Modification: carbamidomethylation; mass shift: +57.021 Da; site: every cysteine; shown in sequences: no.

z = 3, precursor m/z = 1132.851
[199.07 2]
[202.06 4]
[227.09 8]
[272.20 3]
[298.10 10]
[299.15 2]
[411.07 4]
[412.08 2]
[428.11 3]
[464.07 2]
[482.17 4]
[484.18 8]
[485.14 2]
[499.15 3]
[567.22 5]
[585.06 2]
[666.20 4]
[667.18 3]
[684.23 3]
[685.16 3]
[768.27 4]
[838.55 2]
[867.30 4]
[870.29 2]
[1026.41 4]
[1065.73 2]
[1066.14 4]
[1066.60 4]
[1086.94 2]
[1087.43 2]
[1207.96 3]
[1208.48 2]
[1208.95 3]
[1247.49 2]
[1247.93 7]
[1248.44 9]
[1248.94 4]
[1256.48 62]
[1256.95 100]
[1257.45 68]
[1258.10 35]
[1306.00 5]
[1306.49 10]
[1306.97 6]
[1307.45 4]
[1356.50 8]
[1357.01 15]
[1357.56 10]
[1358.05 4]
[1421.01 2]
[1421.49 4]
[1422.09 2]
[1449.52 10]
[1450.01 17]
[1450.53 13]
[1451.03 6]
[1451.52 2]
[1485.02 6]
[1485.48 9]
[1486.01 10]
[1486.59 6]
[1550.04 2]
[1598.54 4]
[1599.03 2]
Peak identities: 272.20 (y2 +PR); 684.23 (y6); 1086.94 (y20(2+)); 1256.95 (y24(2+)); 1306.49 (y25(2+) +V); 1356.50 (y26(2+) +T); 1421.49 (y27(2+) +E); 1450.01 (y28(2+) +G); 1485.48 (y29(2+) +A); 1550.04 (y30(2+) +E); 1598.54 (y31(2+) +P); 202.06 (b2 +SN); 428.11 (b4 +PE); 499.15 (b5 +A); 685.16 (b7 +GE); 1357.56 (b27(2+)); 1248.44 (y24-17(2+)); 411.07 (b4-17); 482.17 (b5-17); 768.27 (b8-18); 867.30 (b9-18); 1486.01 (b30-18(2+) or b30-17(2+))
Candidate sequences:
1) SNPEAGETVPGGQAQTGASTESGRQEWSSTHPR | good, 90%
PTMs: none | Calculated mass: 3395.5363 Da | Source protein: Cornulin (CRNN, Q9UBG3) | Residues: 391-423 | Precursor neutral mass: 3395.531 Da | Cleavage: one end was not made by the enzyme | Residues whose order the peaks leave open: S1-N2, P10-Q13, A14-W27, S28-H31, P32-R33

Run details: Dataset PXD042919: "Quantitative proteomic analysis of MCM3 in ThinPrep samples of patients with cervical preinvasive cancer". The specimen is from Homo sapiens. Sample details: material: cervical cytology cells (ThinPrep liquid-based sample); method: Orbitrap Fusion Lumos, DDA. Digestion enzyme: trypsin. Fragment masses are of low resolution, good to about 0.5 m/z.